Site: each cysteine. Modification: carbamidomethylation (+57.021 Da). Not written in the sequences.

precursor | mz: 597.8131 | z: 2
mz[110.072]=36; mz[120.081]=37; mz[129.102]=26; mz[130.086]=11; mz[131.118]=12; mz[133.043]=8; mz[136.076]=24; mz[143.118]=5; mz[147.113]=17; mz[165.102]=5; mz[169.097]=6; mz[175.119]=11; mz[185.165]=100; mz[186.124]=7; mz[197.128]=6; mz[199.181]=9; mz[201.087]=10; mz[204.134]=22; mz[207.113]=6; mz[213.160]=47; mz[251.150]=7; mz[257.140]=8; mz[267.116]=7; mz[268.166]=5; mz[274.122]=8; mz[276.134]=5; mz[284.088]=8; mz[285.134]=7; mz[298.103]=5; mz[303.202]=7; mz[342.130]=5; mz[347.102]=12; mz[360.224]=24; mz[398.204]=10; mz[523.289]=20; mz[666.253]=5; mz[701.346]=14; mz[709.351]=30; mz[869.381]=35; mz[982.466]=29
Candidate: VILCGEYGVGK
Match confidence: 99%
Modifications: only the fixed ones; Formula: C53H87N13O16S; Monoisotopic mass: 1193.6114 Da; Observed mass: 1193.612 Da; Stretches of unproven order: V1-I2, G5-E6
Fragment ions: [(147.113, "y(1)"), (204.134, "y(2)"), (303.202, "y(3)"), (360.224, "y(4)"), (523.289, "y(5)"), (709.351, "y(7)"), (869.381, "y(8)"), (982.466, "y(9)"), (213.160, "b(2)"), (129.102, "y(1)-H2O"), (130.086, "y(1)-NH3"), (186.124, "y(2)-H2O"), (185.165, "a(2)"), (274.122, "internal LC"), (347.102, "internal CGE"), (133.043, "Imm-C(cam)"), (136.076, "Imm-Y")]

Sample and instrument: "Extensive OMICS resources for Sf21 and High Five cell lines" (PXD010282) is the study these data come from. Species listed for the study: Spodoptera frugiperda and Trichoplusia ni. Recorded for this sample: strain: Sf21; material: cells; extract: tryptic peptides, high pH reversed-phase prefractionated; method: MaxQuant Andromeda peak list, HCD FTMS. The protein sample was treated with trypsin for digestion. Note that fragments of known charge are reported as if singly charged.